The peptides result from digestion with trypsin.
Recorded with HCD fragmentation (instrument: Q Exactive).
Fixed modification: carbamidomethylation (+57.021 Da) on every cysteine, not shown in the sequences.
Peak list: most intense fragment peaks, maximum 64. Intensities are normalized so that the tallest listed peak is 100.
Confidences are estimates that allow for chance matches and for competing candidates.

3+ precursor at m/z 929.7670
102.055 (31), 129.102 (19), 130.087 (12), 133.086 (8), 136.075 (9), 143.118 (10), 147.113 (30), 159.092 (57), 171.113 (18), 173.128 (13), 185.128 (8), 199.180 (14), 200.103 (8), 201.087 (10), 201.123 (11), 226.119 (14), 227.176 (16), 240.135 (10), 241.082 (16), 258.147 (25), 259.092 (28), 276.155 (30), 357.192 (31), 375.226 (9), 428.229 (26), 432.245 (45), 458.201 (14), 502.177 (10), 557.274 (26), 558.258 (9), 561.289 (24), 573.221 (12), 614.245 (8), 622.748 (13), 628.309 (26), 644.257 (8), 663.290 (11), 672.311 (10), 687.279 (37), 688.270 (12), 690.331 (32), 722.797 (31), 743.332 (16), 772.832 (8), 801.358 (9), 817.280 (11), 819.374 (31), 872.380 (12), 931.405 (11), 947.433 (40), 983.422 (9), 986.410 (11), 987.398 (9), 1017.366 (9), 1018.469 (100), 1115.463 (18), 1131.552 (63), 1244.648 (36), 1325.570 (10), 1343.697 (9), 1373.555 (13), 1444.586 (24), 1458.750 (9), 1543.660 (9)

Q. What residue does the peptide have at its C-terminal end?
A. Lysine (K).

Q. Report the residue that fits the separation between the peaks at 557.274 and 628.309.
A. With a residue mass of 71.037, alanine (A) matches the gap of 71.035.

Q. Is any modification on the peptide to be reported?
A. No, nothing to report.

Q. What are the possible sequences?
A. {"VAWAEADENEEEAVILAQEEEGVEK": 0.99}

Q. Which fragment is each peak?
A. 102.055 E immonium, 129.102 y1-H2O, 130.087 y1-NH3, 143.118 a2, 147.113 y1, 159.092 W immonium, 171.113 b2, 185.128 internal LA, 199.180 internal IL-CO, 200.103 internal AQ, 201.087 internal AE, 227.176 internal IL, 241.082 internal EE-H2O, 258.147 y2-H2O, 259.092 internal EE, 276.155 y2, 357.192 b3, 375.226 y3, 428.229 b4, 432.245 y4, 458.201 internal AWAE, 502.177 internal ENEE, 557.274 b5, 561.289 y5, 628.309 b6, 690.331 y6, 743.332 b7, 801.358 y7-H2O, 819.374 y7, 872.380 b8, 947.433 y8, 1018.469 y9, 1115.463 b10, 1131.552 y10, 1244.648 y11, 1343.697 y12, 1373.555 b12, 1444.586 b13, 1543.660 b14

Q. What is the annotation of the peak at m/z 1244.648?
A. The peak at m/z 1244.648 belongs to y11, i.e. the last 11 residues (ILAQEEEGVEK), charge 1+.

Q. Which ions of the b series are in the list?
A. b2, b3, b4, b5, b6, b7, b8, b10, b12, b13 and b14.

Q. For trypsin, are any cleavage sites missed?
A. No, none.